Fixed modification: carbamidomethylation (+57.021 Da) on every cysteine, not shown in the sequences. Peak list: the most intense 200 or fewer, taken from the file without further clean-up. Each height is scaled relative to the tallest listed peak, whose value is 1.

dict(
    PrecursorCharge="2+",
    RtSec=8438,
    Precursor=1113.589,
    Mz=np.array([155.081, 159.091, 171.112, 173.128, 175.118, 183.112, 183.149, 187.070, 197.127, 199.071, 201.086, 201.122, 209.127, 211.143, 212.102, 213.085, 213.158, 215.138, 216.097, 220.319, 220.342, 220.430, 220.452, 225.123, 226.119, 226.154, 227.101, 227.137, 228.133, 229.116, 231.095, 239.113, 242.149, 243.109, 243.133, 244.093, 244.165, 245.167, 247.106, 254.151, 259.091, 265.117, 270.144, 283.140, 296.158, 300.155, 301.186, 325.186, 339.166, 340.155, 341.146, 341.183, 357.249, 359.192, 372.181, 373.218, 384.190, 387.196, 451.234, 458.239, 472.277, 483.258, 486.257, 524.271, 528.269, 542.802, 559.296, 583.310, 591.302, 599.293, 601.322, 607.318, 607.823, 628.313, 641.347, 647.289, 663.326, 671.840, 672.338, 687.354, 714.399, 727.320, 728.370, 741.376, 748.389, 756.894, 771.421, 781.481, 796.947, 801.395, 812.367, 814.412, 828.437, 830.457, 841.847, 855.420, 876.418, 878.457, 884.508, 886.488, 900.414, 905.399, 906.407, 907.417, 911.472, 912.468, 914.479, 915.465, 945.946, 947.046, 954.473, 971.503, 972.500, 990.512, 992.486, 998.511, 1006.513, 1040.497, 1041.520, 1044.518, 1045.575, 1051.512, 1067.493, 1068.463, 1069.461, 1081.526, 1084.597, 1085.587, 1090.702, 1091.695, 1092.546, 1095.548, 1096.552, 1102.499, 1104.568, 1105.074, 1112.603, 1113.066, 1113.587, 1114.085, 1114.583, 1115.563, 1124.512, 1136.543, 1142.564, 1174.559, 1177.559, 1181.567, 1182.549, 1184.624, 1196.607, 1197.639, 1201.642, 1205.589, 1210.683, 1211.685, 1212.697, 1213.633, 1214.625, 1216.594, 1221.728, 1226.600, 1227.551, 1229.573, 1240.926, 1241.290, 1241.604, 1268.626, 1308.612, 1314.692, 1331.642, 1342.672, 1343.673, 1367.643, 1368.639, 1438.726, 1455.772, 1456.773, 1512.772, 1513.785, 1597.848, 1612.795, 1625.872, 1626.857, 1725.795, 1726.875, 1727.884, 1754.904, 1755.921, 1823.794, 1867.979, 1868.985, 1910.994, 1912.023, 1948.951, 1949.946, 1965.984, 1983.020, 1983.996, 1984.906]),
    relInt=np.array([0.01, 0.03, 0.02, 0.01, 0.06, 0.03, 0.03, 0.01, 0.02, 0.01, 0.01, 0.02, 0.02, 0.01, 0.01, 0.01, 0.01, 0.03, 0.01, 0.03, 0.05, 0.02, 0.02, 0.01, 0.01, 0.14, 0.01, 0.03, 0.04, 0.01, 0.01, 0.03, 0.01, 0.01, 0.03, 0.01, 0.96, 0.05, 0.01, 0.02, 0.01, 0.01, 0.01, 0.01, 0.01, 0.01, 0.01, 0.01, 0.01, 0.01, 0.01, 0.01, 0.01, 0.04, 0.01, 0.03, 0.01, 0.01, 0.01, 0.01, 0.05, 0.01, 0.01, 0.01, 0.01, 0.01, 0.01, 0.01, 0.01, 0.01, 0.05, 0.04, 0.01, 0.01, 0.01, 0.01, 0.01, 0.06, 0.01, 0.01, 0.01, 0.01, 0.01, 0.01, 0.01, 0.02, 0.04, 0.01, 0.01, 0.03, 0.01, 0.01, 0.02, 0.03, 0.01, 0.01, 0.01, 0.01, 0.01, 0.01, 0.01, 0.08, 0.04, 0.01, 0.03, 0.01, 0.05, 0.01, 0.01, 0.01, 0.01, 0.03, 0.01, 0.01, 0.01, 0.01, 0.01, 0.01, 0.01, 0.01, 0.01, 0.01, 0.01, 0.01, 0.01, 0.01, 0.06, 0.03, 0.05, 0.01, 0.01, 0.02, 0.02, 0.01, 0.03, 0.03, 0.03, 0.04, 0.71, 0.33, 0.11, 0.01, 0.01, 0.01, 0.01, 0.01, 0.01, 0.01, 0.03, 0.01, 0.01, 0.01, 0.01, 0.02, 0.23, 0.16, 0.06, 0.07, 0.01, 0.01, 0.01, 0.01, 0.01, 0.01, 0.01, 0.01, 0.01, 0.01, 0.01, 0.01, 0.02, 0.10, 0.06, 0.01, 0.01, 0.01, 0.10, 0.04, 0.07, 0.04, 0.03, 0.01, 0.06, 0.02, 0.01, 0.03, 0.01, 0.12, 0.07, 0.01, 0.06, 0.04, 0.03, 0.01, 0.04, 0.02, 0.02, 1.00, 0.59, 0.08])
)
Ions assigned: -
Proposed sequence: not identified
Observed mass: 2225.163 Da

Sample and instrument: Organism: Mus musculus. Recorded for this sample: genotype: wild type. Proteins were digested with trypsin. Measured on Q Exactive Plus (HCD).